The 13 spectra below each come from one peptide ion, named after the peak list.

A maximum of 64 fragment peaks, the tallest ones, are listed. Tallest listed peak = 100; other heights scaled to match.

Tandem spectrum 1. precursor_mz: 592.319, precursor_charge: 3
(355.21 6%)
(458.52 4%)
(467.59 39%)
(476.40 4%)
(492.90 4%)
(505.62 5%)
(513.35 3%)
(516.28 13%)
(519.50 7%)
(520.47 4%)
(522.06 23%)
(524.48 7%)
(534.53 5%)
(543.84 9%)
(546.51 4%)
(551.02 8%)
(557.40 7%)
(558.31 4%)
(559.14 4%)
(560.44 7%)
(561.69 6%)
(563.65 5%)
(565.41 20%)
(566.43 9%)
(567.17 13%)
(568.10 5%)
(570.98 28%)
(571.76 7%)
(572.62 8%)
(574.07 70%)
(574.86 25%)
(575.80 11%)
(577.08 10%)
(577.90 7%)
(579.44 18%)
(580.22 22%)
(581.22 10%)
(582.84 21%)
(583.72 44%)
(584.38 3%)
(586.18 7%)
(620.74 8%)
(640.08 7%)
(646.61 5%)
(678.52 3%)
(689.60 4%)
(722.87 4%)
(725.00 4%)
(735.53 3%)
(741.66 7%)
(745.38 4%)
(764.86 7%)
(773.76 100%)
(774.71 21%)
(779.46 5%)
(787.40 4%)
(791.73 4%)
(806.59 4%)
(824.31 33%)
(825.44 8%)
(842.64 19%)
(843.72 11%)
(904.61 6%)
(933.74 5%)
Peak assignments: y8++ 467.59; y13++ 725.00; y14++ 773.76; y15++ 824.31; b8 842.64; b11++ 579.44; b10++ or b15+++ 543.84; b8 isotope 843.72
First choice: KTPAVETDPM[Oxidation]AVFKPK (firm)
Source protein: Ribophorin II (SELMODRAFT_86944, D8R8D8)
Observed mass: 1773.935 Da
Order not shown by the fragments: A4-D8, P9-A11, V12-K16

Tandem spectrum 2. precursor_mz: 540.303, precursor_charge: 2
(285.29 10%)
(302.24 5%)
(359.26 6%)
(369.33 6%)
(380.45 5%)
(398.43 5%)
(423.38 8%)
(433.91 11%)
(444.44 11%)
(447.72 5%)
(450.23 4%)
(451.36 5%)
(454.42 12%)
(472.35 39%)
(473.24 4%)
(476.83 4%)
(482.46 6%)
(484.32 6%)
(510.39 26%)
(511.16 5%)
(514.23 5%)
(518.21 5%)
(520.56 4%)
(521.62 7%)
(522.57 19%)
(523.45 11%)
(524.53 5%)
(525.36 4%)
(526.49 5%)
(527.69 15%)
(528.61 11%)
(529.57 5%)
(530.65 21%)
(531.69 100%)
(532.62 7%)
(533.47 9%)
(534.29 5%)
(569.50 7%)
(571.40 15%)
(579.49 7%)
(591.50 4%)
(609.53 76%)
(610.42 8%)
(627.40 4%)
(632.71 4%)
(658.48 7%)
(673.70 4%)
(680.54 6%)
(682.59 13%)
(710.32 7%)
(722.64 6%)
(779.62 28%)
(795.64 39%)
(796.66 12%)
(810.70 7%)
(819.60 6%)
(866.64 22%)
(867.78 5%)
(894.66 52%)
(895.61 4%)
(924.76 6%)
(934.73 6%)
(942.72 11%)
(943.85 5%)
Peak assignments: y4 369.33; y5 482.46; y6 569.50; y7 682.59; y8 795.64; y9 942.72; b2 285.29; b7 810.70; b3-H2O 380.45; prec-H2O++ 531.69; y8 isotope 796.66; y9 isotope 943.85
First choice: HFLLSLVGGH (firm)
Observed mass: 1078.591 Da
Order not shown by the fragments: G8-H10

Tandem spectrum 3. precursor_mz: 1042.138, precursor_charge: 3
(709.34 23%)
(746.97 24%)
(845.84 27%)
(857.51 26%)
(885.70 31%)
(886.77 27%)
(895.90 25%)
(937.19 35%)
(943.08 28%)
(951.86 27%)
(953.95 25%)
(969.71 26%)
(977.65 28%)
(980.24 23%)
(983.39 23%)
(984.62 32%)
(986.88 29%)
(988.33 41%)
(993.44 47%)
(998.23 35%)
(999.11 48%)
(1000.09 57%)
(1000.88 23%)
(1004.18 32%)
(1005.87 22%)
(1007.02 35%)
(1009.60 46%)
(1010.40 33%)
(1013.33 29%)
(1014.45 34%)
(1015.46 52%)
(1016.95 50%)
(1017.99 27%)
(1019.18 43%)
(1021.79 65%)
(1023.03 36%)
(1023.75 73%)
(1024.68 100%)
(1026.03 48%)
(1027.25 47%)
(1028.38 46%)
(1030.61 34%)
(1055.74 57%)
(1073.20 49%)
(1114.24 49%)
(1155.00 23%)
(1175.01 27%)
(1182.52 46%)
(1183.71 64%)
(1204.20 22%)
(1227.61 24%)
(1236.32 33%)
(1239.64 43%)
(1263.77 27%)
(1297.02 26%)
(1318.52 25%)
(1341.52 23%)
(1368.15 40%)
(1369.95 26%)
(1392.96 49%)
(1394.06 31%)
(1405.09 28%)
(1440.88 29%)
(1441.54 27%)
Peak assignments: y8 984.62; y9 1055.74; y16++ 943.08; y19++ 1114.24; y20++ 1182.52; y22++ 1297.02; y24++ 1405.09; b24++ 1318.52
First choice: ASSASEDIHENVEEEQTNVAVEHEVSER (good)
Source protein: Uncharacterized protein (SELMODRAFT_446268, D8SPZ7)
Observed mass: 3123.392 Da
Order not shown by the fragments: A1-A4, S5-E6, D7-I8, E10-V12, E13-V19, V21-E24, V25-R28

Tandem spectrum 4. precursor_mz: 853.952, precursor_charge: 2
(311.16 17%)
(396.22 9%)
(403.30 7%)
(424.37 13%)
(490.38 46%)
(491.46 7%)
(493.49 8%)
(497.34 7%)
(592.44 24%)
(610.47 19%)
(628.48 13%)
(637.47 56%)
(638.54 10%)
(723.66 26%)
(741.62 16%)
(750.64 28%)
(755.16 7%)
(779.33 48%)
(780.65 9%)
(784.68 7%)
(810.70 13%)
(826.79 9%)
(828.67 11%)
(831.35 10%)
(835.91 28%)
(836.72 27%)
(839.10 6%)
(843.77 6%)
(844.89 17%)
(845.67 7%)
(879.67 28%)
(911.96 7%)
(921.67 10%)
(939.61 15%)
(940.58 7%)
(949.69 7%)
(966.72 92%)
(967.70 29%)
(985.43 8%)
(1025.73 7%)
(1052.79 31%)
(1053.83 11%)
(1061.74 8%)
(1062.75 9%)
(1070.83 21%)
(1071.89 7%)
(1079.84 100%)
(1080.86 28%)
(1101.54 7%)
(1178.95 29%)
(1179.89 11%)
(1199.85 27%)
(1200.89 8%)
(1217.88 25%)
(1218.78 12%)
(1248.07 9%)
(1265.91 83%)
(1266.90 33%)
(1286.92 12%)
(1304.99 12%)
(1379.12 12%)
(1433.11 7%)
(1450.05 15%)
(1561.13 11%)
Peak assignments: y3 403.30; y4 490.38; y5 637.47; y6 750.64; y7 879.67; y8 966.72; y9 1079.84; y10 1178.95; y11 1265.91; y13 1450.05; b6 628.48; b7 741.62; b8 828.67; b10 1070.83; b11 1217.88; b12 1304.99; y8-NH3 949.69; y9-H2O 1061.74; y9-NH3 1062.75; y14-H2O++ 780.65; b4-H2O 424.37; b6-H2O 610.47; b7-H2O 723.66; b8-H2O 810.70; b9-H2O 939.61; b10-H2O 1052.79; b11-H2O 1199.85; b12-H2O 1286.92; b14 or y14-NH3 1561.13; y4 isotope 491.46; y5 isotope 638.54; y8 isotope 967.70; b10-H2O isotope 1053.83; b10 isotope 1071.89; y9 isotope 1080.86; y10 isotope 1179.89; b11 isotope 1218.78; y11 isotope 1266.90
First choice: EQAISVLSELFSQQK (firm)
Observed mass: 1705.889 Da
Order not shown by the fragments: E1-Q2, A3-I4, Q13-K15

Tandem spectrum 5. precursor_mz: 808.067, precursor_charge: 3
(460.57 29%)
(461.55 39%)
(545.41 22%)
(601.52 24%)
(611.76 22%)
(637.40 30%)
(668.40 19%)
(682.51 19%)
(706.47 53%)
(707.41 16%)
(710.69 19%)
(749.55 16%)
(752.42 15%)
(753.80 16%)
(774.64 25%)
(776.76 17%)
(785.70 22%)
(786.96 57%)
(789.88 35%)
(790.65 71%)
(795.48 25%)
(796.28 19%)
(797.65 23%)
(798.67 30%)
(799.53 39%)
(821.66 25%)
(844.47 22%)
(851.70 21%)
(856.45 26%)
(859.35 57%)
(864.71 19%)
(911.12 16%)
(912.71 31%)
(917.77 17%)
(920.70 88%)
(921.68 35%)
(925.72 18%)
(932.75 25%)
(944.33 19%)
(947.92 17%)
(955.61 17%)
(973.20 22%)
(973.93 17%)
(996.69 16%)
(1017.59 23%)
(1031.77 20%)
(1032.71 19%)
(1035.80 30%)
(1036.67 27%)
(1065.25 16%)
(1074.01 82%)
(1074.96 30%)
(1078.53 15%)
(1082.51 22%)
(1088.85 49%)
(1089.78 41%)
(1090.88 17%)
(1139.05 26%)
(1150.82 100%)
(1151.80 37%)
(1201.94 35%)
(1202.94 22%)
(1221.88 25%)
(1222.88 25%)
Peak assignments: y4 460.57; y8 920.70; y9 1035.80; y10 1150.82; y11 1221.88; y11++ 611.76; y16++ 859.35; y17++ 932.75; y19++ 996.69; y21++ 1074.01; b8 821.66; b10 1031.77; b11 1088.85; b12 1201.94; b12++ 601.52; b19-H2O++ 973.20; y8 isotope 921.68; b11 isotope 1089.78; y10 isotope 1151.80; b12 isotope 1202.94
First choice: IYPGGAFDPLGLADDPDTFAELK (firm)
Source protein: Chlorophyll a-b binding protein, chloroplastic (Lhcb2-1, D8SUF1)
Observed mass: 2421.179 Da
Order not shown by the fragments: I1-Y2, P3-G4, G5-A6, P9-L10, P16-F19, A20-K23

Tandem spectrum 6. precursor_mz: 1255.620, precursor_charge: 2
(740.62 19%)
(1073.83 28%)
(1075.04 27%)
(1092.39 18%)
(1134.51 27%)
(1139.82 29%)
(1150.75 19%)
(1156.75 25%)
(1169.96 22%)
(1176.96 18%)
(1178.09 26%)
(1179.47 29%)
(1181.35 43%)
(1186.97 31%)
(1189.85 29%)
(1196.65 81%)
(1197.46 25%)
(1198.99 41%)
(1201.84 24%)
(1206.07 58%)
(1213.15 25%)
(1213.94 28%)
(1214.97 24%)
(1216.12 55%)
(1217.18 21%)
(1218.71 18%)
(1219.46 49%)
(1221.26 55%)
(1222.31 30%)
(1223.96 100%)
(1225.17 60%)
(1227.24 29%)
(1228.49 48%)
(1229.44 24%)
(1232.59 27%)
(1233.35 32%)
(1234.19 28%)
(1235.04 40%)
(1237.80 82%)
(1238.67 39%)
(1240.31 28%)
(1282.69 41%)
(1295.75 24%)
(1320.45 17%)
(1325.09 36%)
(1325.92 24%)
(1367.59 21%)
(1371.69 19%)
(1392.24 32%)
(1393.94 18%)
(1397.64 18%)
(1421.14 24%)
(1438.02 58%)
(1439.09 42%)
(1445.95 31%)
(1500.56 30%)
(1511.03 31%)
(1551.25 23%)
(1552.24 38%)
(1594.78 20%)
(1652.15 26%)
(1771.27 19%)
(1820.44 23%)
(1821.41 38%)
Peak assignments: y6 740.62; y10 1139.82; y12 1325.09; y13 1438.02; y14 1551.25; y15 1652.15; y20++ 1092.39; y21++ 1156.75; b10 1073.83; b11 1186.97; b17 1771.27; y12 isotope 1325.92; y13 isotope 1439.09
First choice: VVEM[Oxidation]DTPATLLANENGVFTGM[Oxidation]IR (good)
Observed mass: 2509.225 Da
Order not shown by the fragments: M4-A8, A12-N13, E14-V17, F18-R23

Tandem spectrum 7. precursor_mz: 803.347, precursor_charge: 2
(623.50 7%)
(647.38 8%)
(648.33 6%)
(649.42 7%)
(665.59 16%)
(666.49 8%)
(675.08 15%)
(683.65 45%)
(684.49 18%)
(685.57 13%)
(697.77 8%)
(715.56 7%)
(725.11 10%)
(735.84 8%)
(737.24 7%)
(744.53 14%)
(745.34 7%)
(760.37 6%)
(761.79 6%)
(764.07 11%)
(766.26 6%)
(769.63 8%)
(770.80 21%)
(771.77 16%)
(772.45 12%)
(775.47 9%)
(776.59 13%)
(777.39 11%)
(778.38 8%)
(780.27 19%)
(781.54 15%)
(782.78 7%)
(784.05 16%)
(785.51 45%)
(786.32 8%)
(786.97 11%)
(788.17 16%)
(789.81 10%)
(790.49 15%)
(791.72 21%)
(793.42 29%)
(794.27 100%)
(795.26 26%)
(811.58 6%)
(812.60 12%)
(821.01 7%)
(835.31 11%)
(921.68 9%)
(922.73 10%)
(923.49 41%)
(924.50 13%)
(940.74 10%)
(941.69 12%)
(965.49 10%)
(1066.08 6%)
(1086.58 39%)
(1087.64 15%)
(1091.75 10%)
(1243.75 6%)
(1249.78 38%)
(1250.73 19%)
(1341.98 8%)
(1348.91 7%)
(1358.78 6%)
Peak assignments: y5 623.50; y8 923.49; y9 1086.58; y10 1249.78; y11 1348.91; y11++ 675.08; b6 683.65; y7-H2O 790.49; b6-H2O 665.59; b9-H2O 965.49; prec-H2O++ 794.27; b6-H2O isotope 666.49; b6 isotope 684.49; y8 isotope 924.50; y9 isotope 1087.64; y10 isotope 1250.73
First choice: GTVVYYDGQM[Oxidation]DDAR (good)
Observed mass: 1604.679 Da
Order not shown by the fragments: G1-V3, D7-Q9, M10-R14

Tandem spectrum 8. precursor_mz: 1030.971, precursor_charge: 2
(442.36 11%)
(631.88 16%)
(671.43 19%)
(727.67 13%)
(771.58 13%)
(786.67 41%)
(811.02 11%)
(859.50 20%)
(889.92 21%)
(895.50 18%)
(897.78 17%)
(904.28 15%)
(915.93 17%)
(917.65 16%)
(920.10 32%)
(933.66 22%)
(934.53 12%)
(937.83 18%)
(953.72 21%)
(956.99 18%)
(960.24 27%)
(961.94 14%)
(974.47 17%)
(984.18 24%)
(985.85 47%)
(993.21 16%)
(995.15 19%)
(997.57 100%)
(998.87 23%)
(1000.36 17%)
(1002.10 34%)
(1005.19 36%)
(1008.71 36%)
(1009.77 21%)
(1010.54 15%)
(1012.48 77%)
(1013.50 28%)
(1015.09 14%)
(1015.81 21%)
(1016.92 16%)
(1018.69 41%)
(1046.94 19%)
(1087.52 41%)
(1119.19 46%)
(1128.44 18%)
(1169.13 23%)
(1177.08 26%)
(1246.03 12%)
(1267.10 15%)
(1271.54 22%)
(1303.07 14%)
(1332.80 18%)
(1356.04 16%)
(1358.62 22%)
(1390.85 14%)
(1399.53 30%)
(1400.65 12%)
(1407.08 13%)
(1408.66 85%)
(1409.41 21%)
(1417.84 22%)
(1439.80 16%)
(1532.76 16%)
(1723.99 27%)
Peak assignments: y5 671.43; y6 786.67; y7 933.66; y11 1417.84; y12 1532.76; y15++ 917.65; b10 1015.81; b13 1390.85; b16 1723.99; b10-H2O 997.57; y7 isotope 934.53; b10 isotope 1016.92
First choice: VGAGPFDENQLFDFADYR (good)
Observed mass: 2059.927 Da
Order not shown by the fragments: V1-A3, G4-F6, E8-Q10, F14-D16, Y17-R18

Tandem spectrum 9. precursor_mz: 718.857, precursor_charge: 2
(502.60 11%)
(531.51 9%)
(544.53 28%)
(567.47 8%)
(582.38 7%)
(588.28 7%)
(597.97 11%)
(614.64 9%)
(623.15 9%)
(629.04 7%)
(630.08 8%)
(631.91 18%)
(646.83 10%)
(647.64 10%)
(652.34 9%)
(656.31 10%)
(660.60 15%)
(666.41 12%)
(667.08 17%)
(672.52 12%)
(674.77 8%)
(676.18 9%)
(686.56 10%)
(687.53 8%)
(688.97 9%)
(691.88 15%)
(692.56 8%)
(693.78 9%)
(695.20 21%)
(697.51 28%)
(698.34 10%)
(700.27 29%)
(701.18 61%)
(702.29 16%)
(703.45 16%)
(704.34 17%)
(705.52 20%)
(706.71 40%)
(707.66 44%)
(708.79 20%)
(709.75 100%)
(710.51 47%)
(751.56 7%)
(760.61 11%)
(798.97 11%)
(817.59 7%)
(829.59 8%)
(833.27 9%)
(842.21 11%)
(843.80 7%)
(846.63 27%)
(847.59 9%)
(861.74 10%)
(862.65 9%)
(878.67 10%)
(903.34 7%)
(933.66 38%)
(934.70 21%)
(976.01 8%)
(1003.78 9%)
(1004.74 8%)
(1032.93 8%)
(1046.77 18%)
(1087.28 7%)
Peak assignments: y4 531.51; y5 660.60; y6 846.63; y7 933.66; y8 1046.77; y6-NH3 829.59; prec-H2O++ 709.75; y6 isotope 847.59; y7 isotope 934.70
First choice: SSSELSWEDLRK (firm)
Observed mass: 1435.699 Da
Order not shown by the fragments: S1-E4, D9-K12

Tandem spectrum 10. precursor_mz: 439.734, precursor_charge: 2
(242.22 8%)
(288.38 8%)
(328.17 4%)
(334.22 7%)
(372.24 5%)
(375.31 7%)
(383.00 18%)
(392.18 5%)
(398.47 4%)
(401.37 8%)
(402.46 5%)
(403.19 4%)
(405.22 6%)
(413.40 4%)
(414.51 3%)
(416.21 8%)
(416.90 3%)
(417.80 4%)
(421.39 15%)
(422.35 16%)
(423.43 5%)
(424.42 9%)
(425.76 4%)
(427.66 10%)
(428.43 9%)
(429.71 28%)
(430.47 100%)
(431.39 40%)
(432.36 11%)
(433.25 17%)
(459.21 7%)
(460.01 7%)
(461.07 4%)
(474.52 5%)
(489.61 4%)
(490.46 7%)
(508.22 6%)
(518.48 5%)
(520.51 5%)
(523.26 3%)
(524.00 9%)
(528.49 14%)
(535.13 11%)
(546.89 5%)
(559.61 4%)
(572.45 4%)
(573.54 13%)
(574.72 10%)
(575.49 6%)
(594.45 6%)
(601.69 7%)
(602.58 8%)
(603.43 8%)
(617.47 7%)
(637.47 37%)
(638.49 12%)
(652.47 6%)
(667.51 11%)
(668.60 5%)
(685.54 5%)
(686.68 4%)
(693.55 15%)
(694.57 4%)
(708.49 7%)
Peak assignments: y5 637.47; y6 708.49; b3 242.22; b6 617.47; prec-H2O++ 430.47; y5 isotope 638.49
First choice: AVALMMSR (good)
Source protein: Uncharacterized protein (SELMODRAFT_413449, D8RPH8)
Observed mass: 877.453 Da
Order not shown by the fragments: A1-V2, L4-M6, S7-R8

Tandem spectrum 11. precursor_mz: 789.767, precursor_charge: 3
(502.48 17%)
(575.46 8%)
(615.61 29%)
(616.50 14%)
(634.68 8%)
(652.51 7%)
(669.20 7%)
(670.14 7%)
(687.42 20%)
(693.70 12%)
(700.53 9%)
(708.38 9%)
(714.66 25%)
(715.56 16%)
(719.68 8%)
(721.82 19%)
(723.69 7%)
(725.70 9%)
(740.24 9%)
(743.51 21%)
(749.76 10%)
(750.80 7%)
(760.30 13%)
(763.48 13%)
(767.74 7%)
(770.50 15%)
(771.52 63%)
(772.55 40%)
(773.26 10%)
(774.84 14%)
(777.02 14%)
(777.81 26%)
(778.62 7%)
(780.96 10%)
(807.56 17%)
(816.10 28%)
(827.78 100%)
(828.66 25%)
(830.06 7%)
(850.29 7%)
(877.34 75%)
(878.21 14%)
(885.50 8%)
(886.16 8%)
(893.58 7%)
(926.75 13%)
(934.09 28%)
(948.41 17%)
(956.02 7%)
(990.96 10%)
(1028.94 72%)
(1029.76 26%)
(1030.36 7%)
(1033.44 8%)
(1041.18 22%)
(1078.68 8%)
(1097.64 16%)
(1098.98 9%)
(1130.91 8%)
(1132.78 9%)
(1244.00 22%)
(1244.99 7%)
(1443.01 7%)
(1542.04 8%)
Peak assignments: y4 502.48; y5 615.61; y6 714.66; y8 926.75; y19++ 1028.94; b14++ 721.82; b17++ 877.34; y13-H2O++ 749.76; y16-H2O++ 886.16; a8 723.69; y7 or b16++ 827.78; y5 isotope 616.50
First choice: VLVPVADGTEEMEAVIVIDVLR (good)
Observed mass: 2366.279 Da
Order not shown by the fragments: V1-V3, P4-A14, V15-I16, D19-R22

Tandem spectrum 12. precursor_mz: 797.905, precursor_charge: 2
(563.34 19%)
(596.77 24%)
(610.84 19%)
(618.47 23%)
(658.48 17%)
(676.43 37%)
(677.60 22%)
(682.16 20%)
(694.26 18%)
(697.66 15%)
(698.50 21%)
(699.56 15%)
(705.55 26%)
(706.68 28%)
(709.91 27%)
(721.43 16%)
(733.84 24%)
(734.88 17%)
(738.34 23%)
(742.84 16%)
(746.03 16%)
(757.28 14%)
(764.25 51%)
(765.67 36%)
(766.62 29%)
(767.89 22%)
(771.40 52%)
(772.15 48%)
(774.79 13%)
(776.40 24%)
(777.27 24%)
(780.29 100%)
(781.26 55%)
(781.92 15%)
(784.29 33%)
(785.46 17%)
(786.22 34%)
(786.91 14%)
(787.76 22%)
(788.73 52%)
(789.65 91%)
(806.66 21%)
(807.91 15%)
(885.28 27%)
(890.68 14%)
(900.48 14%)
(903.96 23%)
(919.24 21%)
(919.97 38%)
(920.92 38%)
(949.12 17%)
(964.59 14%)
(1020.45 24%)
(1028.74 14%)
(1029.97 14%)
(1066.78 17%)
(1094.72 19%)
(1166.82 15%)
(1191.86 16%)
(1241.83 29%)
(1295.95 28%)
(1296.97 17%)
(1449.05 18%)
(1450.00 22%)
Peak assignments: y6 705.55; y7 806.66; y8 919.97; b6 563.34; b7 676.43; b9 890.68; b14 1449.05; b7-H2O 658.48; prec-H2O++ 788.73; b7 isotope 677.60
First choice: SGDTDSLLTM[Oxidation]VQAIK (good)
Observed mass: 1593.795 Da
Order not shown by the fragments: S1-S6, M10-I14

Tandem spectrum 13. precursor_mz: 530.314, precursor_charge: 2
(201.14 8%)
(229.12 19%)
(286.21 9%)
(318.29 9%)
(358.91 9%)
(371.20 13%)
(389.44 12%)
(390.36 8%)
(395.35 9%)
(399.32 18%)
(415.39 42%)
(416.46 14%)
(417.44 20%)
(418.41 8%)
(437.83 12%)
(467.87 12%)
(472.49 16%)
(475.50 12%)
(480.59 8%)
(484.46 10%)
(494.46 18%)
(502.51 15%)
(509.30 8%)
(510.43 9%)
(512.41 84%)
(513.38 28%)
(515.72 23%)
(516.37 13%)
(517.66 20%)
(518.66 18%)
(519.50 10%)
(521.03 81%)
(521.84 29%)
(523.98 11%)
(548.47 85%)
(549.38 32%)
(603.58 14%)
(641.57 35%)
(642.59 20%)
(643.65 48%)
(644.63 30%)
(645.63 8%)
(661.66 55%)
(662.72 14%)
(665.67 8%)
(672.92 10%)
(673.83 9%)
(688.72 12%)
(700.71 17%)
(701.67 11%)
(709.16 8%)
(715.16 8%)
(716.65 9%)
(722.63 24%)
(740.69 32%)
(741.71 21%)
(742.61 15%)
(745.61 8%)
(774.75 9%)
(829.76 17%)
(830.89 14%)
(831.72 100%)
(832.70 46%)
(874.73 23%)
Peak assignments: y4 548.47; y5 661.66; y6 774.75; y7 831.72; b2 229.12; b3 286.21; b4 399.32; b5 512.41; b7 722.63; b5-H2O 494.46; a2 201.14; prec-H2O++ 521.03; b5 isotope 513.38; y4 isotope 549.38; y5 isotope 662.72; y7 isotope 832.70
First choice: VEGLLPLYR (firm)
Observed mass: 1058.613 Da
Order not shown by the fragments: V1-E2, P6-L7, Y8-R9

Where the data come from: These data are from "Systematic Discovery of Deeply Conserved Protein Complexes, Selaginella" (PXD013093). Sample: Selaginella moellendorffii. Digested with trypsin. Instrument = Orbitrap Fusion Lumos. Expect fragment mass errors of up to 0.5 m/z.